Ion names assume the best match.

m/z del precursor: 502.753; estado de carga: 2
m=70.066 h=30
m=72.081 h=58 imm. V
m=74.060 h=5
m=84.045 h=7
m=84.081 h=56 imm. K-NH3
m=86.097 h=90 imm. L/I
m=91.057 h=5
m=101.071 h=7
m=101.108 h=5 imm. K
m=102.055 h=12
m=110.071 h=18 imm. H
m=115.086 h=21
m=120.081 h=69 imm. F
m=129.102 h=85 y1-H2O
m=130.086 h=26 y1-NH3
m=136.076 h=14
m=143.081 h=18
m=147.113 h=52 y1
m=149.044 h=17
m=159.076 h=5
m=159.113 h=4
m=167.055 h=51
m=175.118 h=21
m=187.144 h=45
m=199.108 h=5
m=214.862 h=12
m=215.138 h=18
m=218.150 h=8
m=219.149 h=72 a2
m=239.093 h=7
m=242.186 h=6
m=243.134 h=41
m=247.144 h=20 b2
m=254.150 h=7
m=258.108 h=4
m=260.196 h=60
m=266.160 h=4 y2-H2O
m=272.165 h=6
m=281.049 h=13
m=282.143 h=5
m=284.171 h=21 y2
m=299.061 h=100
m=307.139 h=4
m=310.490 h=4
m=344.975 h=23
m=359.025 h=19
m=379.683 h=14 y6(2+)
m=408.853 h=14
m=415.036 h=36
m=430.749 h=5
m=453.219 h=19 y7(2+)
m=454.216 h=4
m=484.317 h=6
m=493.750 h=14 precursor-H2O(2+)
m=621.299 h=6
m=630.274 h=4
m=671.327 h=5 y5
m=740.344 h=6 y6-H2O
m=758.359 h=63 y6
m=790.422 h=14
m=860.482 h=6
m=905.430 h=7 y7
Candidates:
#1 VFSNC[Carbamidomethyl]IHK (prob. 0.99)
Mods: carbamidomethylation on C5; Theoretical neutral mass: 1003.4909 Da; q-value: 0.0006; Precursor neutral mass: 1003.491 Da; Order taken from the database: N4-I6

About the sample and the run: This one is from Nasonia vitripennis. Proteins were digested with trypsin. MS/MS acquired on Q Exactive HF.